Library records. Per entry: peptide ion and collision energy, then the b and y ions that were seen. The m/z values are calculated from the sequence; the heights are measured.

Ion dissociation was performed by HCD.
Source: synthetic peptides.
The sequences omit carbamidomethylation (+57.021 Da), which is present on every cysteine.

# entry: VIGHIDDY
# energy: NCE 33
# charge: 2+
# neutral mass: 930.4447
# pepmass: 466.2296
mz|I|Annotation
182.081|100|y1
213.160|21|b2
297.108|30|y2
375.693|3|b7²⁺
407.240|43|b4
412.135|4|y3
416.695|2|y7²⁺
520.324|16|b5
525.219|9|y4
635.351|19|b6
662.278|31|y5
719.299|86|y6
750.378|42|b7
832.384|47|y7
END

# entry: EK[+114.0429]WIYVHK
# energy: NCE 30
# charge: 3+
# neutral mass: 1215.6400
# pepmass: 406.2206
mz|I|Annotation
147.113|12|y1
192.124|1|y3²⁺
273.655|17|y4²⁺
284.172|76|y2
330.197|3|y5²⁺
372.188|12|b2
383.240|45|y3
423.237|4|y6²⁺
546.303|100|y4
558.267|21|b3
659.388|22|y5
671.351|5|b4
845.467|14|y6
END

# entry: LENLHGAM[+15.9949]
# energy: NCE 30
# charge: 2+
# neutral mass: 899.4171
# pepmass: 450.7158
mz|I|Annotation
166.053|33|y1
237.090|7|y2
243.134|47|b2
294.112|12|y3
357.177|11|b3
394.174|4|y7²⁺
431.171|63|y4
470.261|5|b4
544.255|20|y5
607.320|3|b5
658.298|100|y6
664.341|5|b6
735.378|8|b7
787.340|78|y7
END

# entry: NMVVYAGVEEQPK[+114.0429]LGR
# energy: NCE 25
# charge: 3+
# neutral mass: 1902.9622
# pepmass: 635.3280
mz|I|Annotation
175.119|4|y1
232.140|18|y2
246.091|77|b2
342.711|15|y5²⁺
345.159|81|b3
345.224|9|y3
406.741|2|y6²⁺
444.228|14|b4
471.262|15|y7²⁺
535.783|8|y8²⁺
585.317|5|y9²⁺
587.362|6|y4
607.291|5|b5
613.828|29|y10²⁺
649.347|43|y11²⁺
678.328|4|b6
684.415|100|y5
730.878|83|y12²⁺
735.349|4|b7
780.412|75|y13²⁺
812.474|28|y6
829.947|46|y14²⁺
895.467|2|y15²⁺
941.516|27|y7
1070.559|49|y8
1169.627|8|y9
1226.649|21|y10
1297.686|11|y11
1460.749|3|y12
END

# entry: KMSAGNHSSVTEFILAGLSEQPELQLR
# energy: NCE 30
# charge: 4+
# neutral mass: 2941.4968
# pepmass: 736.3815
mz|I|Annotation
175.119|7|y1
288.203|9|y2
378.224|24|y6²⁺
416.262|7|y3
442.253|2|y7²⁺
450.703|1|b9²⁺
497.242|5|b14³⁺
500.237|2|b10²⁺
529.346|10|y4
534.936|7|b15³⁺
550.761|2|b11²⁺
558.615|4|b16³⁺
577.622|2|b17³⁺
615.283|17|b12²⁺
644.328|3|b19³⁺
658.388|5|y5
687.342|1|b20³⁺
688.817|51|b13²⁺
726.335|2|b7
745.359|58|b14²⁺
755.441|100|y6
801.901|27|b15²⁺
823.431|1|y22³⁺
837.419|16|b16²⁺
865.930|33|b17²⁺
883.500|20|y7
922.472|6|b18²⁺
923.469|3|b26³⁺
965.988|2|b19²⁺
999.468|2|b10
1012.542|12|y8
1030.510|2|b20²⁺
1094.539|2|b21²⁺
1099.574|17|y9
1212.658|2|y10
1229.558|1|b12
1269.680|5|y11
1340.717|3|y12
1376.626|2|b13
1489.710|2|b14
END

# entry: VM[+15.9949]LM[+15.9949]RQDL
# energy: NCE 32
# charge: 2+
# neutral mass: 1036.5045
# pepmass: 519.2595
mz|I|Annotation
132.102|11|y1
247.111|36|b2
360.195|8|b3
375.187|2|y3
396.208|6|y6²⁺
453.712|12|b7²⁺
469.725|6|y7²⁺
507.231|2|b4
531.289|21|y4
663.332|4|b5
678.324|37|y5
791.408|100|y6
906.417|5|b7
938.443|24|y7
END

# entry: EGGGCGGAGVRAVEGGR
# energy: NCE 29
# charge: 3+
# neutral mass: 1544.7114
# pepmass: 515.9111
mz|I|Annotation
289.162|2|y3
372.709|3|y7²⁺
418.204|3|y4
422.243|2|y8²⁺
450.754|13|y9²⁺
486.273|7|y10²⁺
514.783|22|y11²⁺
543.294|100|y12²⁺
588.310|1|y6
623.309|21|y13²⁺
651.820|7|y14²⁺
680.331|12|y15²⁺
708.842|7|y16²⁺
END

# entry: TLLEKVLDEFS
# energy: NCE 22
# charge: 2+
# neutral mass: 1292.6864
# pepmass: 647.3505
mz|I|Annotation
106.050|7|y1
215.139|59|b2
253.118|41|y2
328.223|12|b3
382.161|5|y3
456.774|1|b8²⁺
457.266|9|b4
497.188|14|y4
521.295|28|b9²⁺
540.285|12|y9²⁺
585.361|6|b5
594.829|28|b10²⁺
596.827|2|y10²⁺
610.272|4|y5
684.429|11|b6
709.340|4|y6
797.513|38|b7
837.435|12|y7
912.540|13|b8
966.478|29|y8
1041.583|100|b9
1079.562|83|y9
1188.651|8|b10
END

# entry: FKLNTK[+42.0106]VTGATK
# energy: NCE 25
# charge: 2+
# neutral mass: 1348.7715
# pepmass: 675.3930
mz|I|Annotation
147.113|8|y1
248.160|11|y2
276.171|51|b2
319.198|1|y3
376.219|9|y4
389.255|19|b3
477.267|18|y5
503.298|5|b4
516.298|1|b9²⁺
537.811|5|y10²⁺
551.816|3|b10²⁺
576.335|11|y6
601.859|31|y11²⁺
604.345|4|b5
746.441|13|y7
774.451|5|b6
847.488|20|y8
873.519|10|b7
961.531|51|y9
974.567|6|b8
1031.588|2|b9
1074.615|100|y10
1102.625|9|b10
1203.673|8|b11
END

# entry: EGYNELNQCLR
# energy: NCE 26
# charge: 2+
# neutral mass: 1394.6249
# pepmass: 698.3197
mz|I|Annotation
175.119|21|y1
187.071|6|b2
288.203|15|y2
350.135|8|b3
448.234|34|y3
464.178|8|b4
523.756|7|y8²⁺
576.292|33|y4
593.220|11|b5
605.288|10|y9²⁺
633.798|4|y10²⁺
690.335|100|y5
706.304|6|b6
803.419|68|y6
820.347|2|b7
932.462|32|y7
948.406|2|b8
1046.505|33|y8
1209.568|1|y9
END

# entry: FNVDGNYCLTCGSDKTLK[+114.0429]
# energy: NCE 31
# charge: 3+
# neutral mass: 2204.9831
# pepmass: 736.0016
mz|I|Annotation
261.156|66|y1
262.119|100|b2
361.187|7|b3
374.240|20|y2
475.287|8|y3
476.214|6|b4
562.274|4|y9²⁺
603.382|11|y4
647.278|9|b6
718.409|7|y5
805.441|19|y6
810.342|13|b7
862.463|50|y7
865.895|6|y14²⁺
866.359|9|b15²⁺
923.409|7|y15²⁺
1022.494|38|y8
1123.541|40|y9
1236.625|9|y10
1396.656|10|y11
END

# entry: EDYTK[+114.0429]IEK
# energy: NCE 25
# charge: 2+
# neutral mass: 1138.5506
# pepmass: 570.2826
mz|I|Annotation
147.113|60|y1
245.077|49|b2
276.155|55|y2
366.716|10|y5²⁺
389.239|62|y3
408.140|13|b3
448.248|65|y6²⁺
505.761|19|y7²⁺
509.188|5|b4
631.377|79|y4
732.425|100|y5
751.326|6|b5
864.410|9|b6
895.488|85|y6
993.452|20|b7
1010.515|14|y7
END